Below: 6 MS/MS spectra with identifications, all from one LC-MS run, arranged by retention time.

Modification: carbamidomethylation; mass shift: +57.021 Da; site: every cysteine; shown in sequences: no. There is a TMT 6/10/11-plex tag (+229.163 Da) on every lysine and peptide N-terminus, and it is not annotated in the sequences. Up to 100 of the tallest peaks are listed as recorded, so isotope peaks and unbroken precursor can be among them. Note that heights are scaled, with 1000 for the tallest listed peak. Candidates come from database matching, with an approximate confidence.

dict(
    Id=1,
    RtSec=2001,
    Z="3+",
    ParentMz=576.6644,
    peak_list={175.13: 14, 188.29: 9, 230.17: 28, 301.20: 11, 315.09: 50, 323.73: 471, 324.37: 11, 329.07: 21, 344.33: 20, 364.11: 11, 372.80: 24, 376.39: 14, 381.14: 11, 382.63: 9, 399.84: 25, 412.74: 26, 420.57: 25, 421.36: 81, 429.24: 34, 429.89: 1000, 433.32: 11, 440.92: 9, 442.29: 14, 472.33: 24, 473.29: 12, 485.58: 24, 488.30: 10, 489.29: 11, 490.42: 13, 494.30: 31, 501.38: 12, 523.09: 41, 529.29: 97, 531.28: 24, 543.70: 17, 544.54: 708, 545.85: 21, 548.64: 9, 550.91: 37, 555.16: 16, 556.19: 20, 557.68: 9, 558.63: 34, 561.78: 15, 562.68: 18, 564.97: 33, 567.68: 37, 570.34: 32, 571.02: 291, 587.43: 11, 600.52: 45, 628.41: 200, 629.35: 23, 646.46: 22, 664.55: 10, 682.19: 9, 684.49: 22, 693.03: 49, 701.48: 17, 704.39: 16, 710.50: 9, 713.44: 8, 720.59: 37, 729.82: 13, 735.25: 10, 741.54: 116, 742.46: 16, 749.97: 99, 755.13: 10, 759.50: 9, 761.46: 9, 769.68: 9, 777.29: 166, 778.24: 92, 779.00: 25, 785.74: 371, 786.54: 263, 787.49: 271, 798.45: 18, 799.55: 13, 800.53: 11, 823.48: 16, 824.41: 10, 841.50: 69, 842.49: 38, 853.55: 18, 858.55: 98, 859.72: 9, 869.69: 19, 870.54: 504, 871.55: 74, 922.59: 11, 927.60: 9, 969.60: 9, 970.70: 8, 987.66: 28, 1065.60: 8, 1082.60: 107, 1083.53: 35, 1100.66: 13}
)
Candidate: NGQVIEPDKNR - 0.99
Modified residues: only the fixed ones; Precursor error: -1.0 ppm; Intensity explained: 54%; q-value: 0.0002; Protein match: Zinc finger CCCH domain-containing protein 7A (ZC3H7A, Q8IWR0); Position in protein: 718-728; Stretches of unproven order: G2-Q3, P7-D8
Peak identities: 429.89 y5(2+), 870.54 b6, 323.73 y3(2+), 571.02 precursor-H2O(3+), 628.41 b4, 777.29 b10(2+), 741.54 b5, 1082.60 b8, 858.55 y5, 529.29 b3, 871.55 b6 13C, 841.50 y5-NH3, 693.03 y10(2+), 842.49 y5-NH3 13C, 720.59 b9(2+), 550.91 y7(2+), 1083.53 b8 13C, 494.30 y6(2+), 987.66 y6, 629.35 b4 13C, 646.46 y3, 344.33 b1, 742.46 b5 13C, 859.72 y5 13C

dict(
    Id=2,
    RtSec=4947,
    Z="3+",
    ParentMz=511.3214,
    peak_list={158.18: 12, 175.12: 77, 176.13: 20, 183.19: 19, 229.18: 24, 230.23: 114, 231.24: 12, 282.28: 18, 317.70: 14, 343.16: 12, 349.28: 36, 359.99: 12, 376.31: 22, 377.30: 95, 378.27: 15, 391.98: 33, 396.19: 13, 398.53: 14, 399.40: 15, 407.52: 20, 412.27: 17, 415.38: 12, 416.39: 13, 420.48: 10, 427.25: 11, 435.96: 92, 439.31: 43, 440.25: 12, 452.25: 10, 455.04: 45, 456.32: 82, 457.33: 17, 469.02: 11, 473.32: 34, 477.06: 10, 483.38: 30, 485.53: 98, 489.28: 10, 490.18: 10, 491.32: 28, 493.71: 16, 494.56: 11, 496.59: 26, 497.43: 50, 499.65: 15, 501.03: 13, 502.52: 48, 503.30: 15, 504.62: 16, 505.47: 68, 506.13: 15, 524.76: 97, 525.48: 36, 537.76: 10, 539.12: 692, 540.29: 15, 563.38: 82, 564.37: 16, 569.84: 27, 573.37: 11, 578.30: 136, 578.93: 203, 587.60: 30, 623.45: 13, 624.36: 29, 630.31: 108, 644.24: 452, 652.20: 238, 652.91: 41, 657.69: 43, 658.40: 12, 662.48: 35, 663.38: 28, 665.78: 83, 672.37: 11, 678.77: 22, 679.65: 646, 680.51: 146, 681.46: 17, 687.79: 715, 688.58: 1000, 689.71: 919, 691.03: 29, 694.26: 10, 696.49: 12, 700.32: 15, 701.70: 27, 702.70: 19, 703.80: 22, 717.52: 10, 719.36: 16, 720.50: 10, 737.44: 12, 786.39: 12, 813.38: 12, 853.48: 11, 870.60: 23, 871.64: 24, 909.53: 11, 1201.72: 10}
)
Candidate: FWVGKPIAR - 0.99
Modified residues: only the fixed ones; Precursor error: -1.1 ppm; Intensity explained: 36%; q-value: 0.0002; Protein match: Tripartite motif-containing protein 26 (TRIM26, Q12899); Position in protein: 269-277; Stretches of unproven order: none
Peak identities: 539.12 b5(2+), 679.65 b8(2+), 644.24 b7(2+), 578.30 y8(2+) or b6-H2O(2+), 485.53 y7(2+), 377.30 b1, 435.96 y6(2+), 456.32 y4, 563.38 b2, 175.12 y1, 505.47 precursor-H2O(3+), 439.31 y4-NH3, 349.28 a1, 662.48 b3, 587.60 b6(2+), 870.60 y6, 407.52 y5(2+), 457.33 y4 13C, 564.37 b2 13C, 378.27 b1 13C, 440.25 y4-NH3 13C

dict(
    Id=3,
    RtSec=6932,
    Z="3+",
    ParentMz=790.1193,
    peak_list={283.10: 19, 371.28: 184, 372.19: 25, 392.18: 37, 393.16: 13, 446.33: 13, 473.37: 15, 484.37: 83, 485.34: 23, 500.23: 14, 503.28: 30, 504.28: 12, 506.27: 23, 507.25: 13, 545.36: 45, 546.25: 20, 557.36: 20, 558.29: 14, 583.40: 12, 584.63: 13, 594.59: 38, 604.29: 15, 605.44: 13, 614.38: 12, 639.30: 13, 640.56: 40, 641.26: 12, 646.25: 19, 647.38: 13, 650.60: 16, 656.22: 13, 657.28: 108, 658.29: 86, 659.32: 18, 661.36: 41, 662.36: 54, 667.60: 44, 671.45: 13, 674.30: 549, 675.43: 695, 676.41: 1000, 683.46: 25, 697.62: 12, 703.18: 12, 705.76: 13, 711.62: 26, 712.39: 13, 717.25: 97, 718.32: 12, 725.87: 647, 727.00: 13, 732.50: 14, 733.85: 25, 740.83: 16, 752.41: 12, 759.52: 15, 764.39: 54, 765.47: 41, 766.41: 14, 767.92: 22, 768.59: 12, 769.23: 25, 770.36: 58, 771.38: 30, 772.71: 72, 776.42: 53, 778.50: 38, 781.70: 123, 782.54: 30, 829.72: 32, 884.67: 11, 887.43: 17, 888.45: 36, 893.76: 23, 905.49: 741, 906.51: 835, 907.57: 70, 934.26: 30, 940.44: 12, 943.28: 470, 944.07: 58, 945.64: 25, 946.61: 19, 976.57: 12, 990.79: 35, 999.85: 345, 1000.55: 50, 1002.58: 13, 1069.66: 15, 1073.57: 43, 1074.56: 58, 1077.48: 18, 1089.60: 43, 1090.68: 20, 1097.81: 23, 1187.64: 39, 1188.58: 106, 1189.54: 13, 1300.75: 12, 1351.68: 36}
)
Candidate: TLLGPAYGSPIEQTQVLPVR - 0.99
Modified residues: only the fixed ones; Precursor error: -0.2 ppm; Intensity explained: 27%; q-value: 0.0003; Protein match: Cilia- and flagella-associated protein 251 (CFAP251, Q8TBY9); Position in protein: 833-852; Stretches of unproven order: T1-L3, G4-Y7, G8-S9, P10-V16, P18-V19
Peak identities: 906.51 y17(2+), 943.28 b16(2+), 999.85 b17(2+), 371.28 y3, 484.37 y4, 764.39 b6-H2O, 1089.60 b9, 640.56 y11(2+), 372.19 y3 13C, 945.64 b7, 1097.81 b19(2+), 485.34 y4 13C, 557.36 b3, 1090.68 b9 13C, 946.61 b7 13C

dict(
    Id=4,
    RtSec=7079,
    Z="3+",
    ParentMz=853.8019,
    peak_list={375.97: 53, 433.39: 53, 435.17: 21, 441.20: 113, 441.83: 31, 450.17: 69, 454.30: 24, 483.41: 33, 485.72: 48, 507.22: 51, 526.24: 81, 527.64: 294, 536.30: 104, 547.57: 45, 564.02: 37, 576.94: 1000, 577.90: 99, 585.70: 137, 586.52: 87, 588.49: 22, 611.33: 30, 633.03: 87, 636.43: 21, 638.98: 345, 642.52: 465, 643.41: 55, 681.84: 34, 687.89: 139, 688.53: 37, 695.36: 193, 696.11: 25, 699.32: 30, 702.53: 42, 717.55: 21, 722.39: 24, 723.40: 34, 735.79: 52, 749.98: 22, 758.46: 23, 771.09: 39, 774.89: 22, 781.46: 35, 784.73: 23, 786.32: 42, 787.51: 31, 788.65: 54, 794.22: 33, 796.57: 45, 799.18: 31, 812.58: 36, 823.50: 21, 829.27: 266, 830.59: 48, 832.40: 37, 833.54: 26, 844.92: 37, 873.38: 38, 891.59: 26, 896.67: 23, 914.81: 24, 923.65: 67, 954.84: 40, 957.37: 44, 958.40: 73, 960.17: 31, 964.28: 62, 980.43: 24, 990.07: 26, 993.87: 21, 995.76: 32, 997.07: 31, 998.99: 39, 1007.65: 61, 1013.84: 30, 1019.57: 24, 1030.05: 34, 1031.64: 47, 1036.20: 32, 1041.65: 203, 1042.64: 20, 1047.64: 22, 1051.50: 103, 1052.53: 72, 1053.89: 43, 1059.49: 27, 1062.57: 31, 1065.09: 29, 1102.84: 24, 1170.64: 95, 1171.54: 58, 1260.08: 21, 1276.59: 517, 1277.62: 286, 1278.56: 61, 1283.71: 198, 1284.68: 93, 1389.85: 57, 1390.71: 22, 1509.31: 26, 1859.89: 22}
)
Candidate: EAPATSIATVLPQPMTSAMGK - 0.99
Modified residues: only the fixed ones; Precursor error: -0.6 ppm; Intensity explained: 51%; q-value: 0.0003; Protein match: Protein NEDD1 (NEDD1, Q8NHV4); Position in protein: 343-363; Stretches of unproven order: E1-T5, S6-T9, P12-Q13, P14-M15, S17-M19, G20-K21
Peak identities: 576.94 b10-H2O(2+), 1276.59 y10, 642.52 b11(2+), 638.98 y10(2+), 1277.62 y10 13C, 1283.71 b11, 695.36 y11(2+), 585.70 b10(2+), 536.30 b9(2+), 1051.50 y8, 1170.64 b10, 1284.68 b11 13C, 526.24 y8(2+), 1052.53 y8 13C, 1171.54 b10 13C, 1389.85 y11, 433.39 y2, 699.32 b5, 722.39 y5, 1390.71 y11 13C, 823.50 y6

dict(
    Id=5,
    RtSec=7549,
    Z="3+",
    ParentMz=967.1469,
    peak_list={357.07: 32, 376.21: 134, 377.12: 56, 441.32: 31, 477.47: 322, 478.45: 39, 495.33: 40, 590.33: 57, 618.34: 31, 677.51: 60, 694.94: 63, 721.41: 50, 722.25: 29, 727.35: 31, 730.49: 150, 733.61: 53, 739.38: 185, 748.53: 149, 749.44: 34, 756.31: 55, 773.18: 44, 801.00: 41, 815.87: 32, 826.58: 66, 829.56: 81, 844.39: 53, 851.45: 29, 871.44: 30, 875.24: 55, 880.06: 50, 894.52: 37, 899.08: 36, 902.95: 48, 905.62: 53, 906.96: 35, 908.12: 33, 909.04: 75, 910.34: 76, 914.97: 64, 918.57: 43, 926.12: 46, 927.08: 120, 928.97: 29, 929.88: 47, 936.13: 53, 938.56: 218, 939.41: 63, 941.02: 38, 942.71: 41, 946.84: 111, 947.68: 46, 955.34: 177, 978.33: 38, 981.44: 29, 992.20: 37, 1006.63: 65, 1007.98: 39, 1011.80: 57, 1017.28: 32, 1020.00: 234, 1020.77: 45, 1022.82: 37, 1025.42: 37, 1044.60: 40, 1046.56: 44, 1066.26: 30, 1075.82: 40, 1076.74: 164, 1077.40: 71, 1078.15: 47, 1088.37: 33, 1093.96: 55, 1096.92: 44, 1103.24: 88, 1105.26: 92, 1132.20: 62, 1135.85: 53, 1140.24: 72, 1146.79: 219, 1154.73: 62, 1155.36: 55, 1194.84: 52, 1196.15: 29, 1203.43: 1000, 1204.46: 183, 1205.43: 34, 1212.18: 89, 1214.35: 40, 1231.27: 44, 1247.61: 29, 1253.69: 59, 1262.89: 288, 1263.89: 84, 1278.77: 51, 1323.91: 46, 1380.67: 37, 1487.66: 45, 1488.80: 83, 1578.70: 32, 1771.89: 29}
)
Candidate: TDFYDQCNDVGLM(ox)AYLGTITK - 0.90
Modified residues: oxidation on M13; Precursor error: +0.1 ppm; Intensity explained: 46%; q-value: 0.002; Protein match: COP9 signalosome complex subunit 6 (COPS6, Q7L5N1); Position in protein: 277-297; Stretches of unproven order: T1-D5, Q6-V10, G11-L12, M13-A14
Peak identities: 1203.43 b19-H2O(2+), 477.47 y2, 1262.89 b20(2+), 1020.00 b15(2+), 1146.79 b18-H2O(2+), 938.56 b14(2+), 739.38 b4-NH3, 1076.74 b16(2+), 730.49 y5-H2O, 748.53 y5, 376.21 y1, 1105.26 b17(2+), 1212.18 b19(2+), 829.56 b12(2+), 590.33 y3, 1487.66 b10, 478.45 y2 13C, 749.44 y5 13C, 871.44 b5

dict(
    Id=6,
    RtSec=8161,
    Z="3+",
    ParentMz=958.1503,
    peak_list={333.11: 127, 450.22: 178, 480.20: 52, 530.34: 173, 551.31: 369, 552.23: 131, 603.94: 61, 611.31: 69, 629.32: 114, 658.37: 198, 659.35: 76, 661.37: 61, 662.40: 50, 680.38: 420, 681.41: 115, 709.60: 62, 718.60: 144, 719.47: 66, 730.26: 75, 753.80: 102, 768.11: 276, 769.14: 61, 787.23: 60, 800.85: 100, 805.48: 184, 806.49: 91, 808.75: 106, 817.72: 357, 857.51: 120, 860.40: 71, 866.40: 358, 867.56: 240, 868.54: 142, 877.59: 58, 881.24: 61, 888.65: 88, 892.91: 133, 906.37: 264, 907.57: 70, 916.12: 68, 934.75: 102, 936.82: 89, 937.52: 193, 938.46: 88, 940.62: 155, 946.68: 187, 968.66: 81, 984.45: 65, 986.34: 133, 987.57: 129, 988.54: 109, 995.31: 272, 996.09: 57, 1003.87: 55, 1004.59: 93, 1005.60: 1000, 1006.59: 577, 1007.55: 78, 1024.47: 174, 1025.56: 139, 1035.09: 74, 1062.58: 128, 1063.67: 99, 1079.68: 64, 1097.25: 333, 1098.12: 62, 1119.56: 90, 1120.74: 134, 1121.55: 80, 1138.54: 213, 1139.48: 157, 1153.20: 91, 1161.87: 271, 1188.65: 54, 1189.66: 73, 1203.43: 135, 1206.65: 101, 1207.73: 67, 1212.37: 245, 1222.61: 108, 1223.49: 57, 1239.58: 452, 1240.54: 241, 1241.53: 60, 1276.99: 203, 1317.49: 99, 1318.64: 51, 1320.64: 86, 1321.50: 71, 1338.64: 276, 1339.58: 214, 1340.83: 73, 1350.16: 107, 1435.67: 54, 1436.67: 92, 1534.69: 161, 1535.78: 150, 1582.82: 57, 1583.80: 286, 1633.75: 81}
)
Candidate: SLDIFTVGGSGDGVVTNSAWETFQR - 0.99
Modified residues: only the fixed ones; Precursor error: +1.7 ppm; Intensity explained: 65%; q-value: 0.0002; Protein match: Laminin subunit beta-1 (LAMB1, P07942); Position in protein: 712-736; Stretches of unproven order: S1-I4, F5-T6, G11-G13, F23-Q24
Peak identities: 1005.60 b7, 1006.59 b7 13C, 1239.58 y10, 680.38 y5, 551.31 y4, 866.40 y6, 817.72 b15(2+), 1097.25 b20(2+), 1338.64 y11, 768.11 b14(2+), 1161.87 b21(2+), 906.37 b6 or y17(2+), 1212.37 b22(2+), 1240.54 y10 13C, 867.56 y6 13C, 1339.58 y11 13C, 1138.54 y9, 658.37 b4, 937.52 y7, 805.48 b5 or y14(2+), 450.22 y3, 1024.47 y8, 1534.69 b14, 1139.48 y9 13C, 1535.78 b14 13C, 718.60 b13(2+), 1025.56 y8 13C, 552.23 y4 13C, 1062.58 b8, 681.41 y5 13C, 1350.16 b24(2+), 934.75 y18(2+), 1206.65 b10, 1063.67 b8 13C, 1119.56 b9, 938.46 y7 13C, 1320.64 y11-H2O, 1633.75 b15, 968.66 b18(2+), 659.35 b4 13C, 1321.50 y11-H2O 13C, 916.12 b17-H2O(2+), 1207.73 b10 13C, 984.45 y19(2+), 709.60 b13-H2O(2+), 877.59 y16(2+), 1435.67 b13, 1188.65 b10-H2O

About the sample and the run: Organism of origin: Homo sapiens. Protein digestion was performed with trypsin. Instrument: Orbitrap Fusion Lumos, CID. Fragment tolerance: 0.5 m/z.